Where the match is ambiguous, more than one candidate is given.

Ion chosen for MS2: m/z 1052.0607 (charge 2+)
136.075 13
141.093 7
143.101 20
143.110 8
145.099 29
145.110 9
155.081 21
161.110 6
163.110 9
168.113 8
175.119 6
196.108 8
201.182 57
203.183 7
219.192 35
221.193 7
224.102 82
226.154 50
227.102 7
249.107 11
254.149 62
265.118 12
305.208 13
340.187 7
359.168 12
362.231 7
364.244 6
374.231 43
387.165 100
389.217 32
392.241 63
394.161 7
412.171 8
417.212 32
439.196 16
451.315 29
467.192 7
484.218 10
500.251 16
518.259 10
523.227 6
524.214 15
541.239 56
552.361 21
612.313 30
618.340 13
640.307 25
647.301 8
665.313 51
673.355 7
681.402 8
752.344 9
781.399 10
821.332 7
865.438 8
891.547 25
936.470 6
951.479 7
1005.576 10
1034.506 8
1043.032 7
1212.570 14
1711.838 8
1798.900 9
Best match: (itraq8)-SPEYTSENPLETK(itraq8) 99%
Modified residues: an iTRAQ 8-plex tag on the N-terminus and an iTRAQ 8-plex tag on K13; Molecular formula: C78[13C]14H147N21[15N]2O32; Precursor error: +3.6 ppm; Intensity explained: 20%; Neutral mass: 2102.107 Da; Residues the ladder does not order: P2-E3, T5-E7, P9-L10
Ions assigned:
m/z 136.075: imm Y
m/z 305.208: tag ion
m/z 364.244: a1
m/z 392.241: b1
m/z 451.315: y1
m/z 552.361: y2
m/z 618.340: b3
m/z 681.402: y3
m/z 781.399: b4
m/z 891.547: y5
m/z 951.479: b6-H2O
m/z 1005.576: y6
m/z 1043.032: prec-H2O 2+
m/z 1212.570: b8
m/z 1711.838: y12

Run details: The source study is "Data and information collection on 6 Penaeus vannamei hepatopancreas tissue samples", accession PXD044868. Organism: Penaeus vannamei. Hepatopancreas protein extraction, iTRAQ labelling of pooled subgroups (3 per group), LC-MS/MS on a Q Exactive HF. Conditions of this sample: material: hepatopancreas; treatment: white spot syndrome virus infection; time: 12 h post infection. The proteins underwent trypsin digestion. The spectra were recorded on Q Exactive HF.